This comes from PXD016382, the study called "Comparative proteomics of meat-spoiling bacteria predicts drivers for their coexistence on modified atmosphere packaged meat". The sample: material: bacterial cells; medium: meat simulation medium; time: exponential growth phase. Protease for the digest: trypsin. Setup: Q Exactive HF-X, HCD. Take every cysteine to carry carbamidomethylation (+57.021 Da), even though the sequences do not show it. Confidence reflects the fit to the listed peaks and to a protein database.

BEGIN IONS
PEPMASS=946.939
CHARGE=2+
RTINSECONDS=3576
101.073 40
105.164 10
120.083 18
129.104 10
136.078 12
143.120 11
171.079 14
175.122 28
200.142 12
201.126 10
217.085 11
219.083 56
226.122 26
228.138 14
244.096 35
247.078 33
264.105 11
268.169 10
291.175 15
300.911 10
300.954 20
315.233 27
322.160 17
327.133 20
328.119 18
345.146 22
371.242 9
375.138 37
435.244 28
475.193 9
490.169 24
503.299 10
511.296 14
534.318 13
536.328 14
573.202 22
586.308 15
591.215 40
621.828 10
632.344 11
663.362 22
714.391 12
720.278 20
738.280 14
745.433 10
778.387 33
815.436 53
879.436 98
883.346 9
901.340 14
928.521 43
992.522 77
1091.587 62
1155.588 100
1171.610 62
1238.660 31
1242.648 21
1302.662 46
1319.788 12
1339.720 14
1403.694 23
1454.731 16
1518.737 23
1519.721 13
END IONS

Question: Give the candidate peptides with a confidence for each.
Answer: DMQDTFYITDEVLM(ox)R
Confidence: firm

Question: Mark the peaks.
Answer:
101.07  immonium Q
120.08  immonium F
136.08  immonium Y
175.12  y1
217.09  internal DT
219.08  a2
244.10  internal QD
247.08  b2
322.16  y2
327.13  internal QDT-H2O
345.15  internal QDT
375.14  b3
435.24  y3
490.17  b4
534.32  y4
573.20  b5-H2O
591.22  b5
663.36  y5
714.39  y6-CH4SO
720.28  b6-H2O
738.28  b6
778.39  y6
815.44  y7-CH4SO
879.44  y7
883.35  b7-H2O
901.34  b7
928.52  y8-CH4SO
992.52  y8
1091.59  y9-CH4SO
1155.59  y9
1238.66  y10-CH4SO
1302.66  y10
1403.69  y11
1454.73  y12-CH4SO
1518.74  y12

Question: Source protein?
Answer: Phenylalanine--tRNA ligase alpha subunit (pheS, A0A1D2K9T7, Brochothrix thermosphacta), residues 155 to 169.

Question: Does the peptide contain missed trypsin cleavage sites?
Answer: Missed sites: 0.